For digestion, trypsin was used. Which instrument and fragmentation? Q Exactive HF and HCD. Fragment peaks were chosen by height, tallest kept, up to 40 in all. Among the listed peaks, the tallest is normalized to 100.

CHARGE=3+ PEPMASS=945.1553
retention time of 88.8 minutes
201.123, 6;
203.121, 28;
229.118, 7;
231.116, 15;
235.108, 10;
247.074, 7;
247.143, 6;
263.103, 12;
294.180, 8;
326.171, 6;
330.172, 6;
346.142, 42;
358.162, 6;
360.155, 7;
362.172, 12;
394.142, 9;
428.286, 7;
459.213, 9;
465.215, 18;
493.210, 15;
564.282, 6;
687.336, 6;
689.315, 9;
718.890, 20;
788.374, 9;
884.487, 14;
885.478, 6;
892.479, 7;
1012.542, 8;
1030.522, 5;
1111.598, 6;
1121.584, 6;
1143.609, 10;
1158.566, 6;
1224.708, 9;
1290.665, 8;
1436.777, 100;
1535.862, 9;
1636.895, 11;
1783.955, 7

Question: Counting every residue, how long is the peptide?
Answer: The peptide is 24 residues long.

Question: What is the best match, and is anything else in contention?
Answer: VMDFVTDLEFTVPDLVQGKEYLFK
Posterior probability: 90%
Competing matches: none found

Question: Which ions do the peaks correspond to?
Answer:
201.123: int(VT)
203.121: a2
229.118: int(DL)
231.116: b2
235.108: int(DF-CO)
247.074: int(MD)
247.143: int(FV)
263.103: int(DF)
294.180: y2
326.171: int(PDL)
346.142: b3
358.162: int(DLE)
362.172: int(DFV)
394.142: int(MDF)
465.215: a4
493.210: b4
718.890: y12++
884.487: y7
892.479: y15++
1012.542: y8
1121.584: y19++
1224.708: y10
1436.777: y12
1636.895: y14
1783.955: y15

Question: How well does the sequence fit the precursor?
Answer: The mass error is +5.1 ppm, as the calculated m/z is 945.1505.